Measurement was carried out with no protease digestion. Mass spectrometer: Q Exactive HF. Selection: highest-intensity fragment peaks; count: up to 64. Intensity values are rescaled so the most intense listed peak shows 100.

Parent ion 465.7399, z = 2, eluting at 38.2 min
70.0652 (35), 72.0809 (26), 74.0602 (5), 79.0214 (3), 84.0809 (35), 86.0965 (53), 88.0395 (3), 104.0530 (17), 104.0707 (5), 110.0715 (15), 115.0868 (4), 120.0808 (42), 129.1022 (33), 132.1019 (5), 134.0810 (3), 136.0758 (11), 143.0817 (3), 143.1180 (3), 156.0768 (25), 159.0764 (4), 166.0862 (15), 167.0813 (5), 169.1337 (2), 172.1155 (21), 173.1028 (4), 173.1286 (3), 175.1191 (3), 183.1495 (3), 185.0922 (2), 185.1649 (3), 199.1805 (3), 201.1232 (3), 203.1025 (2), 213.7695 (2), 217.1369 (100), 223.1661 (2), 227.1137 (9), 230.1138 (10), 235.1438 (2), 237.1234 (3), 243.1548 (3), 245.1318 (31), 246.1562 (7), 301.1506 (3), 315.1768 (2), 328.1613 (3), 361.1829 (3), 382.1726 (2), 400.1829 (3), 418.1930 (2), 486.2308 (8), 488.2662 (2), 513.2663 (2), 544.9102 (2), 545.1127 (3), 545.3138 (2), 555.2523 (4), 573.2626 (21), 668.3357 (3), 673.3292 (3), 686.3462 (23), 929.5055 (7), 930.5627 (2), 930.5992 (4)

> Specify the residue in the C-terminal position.
Histidine (H).

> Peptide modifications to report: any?
No, nothing to report.

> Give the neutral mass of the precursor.
929.465 Da, calculated as (m/z − 1.00728) × 2.

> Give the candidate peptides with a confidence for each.
MIISGTTAH
Match confidence: 0.99

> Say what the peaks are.
mz,ion
156.0768,y1
227.1137,y2
328.1613,y3
486.2308,y5
573.2626,y6
686.3462,y7
245.1318,b2
555.2523,y6-H2O
668.3357,y7-H2O
217.1369,a2
159.0764,internal-GT
173.1286,internal-IS-CO
185.0922,internal-TT-H2O
201.1232,internal-IS
203.1025,internal-TT
74.0602,imm. T
86.0965,imm. L/I
104.0530,imm. M
110.0715,imm. H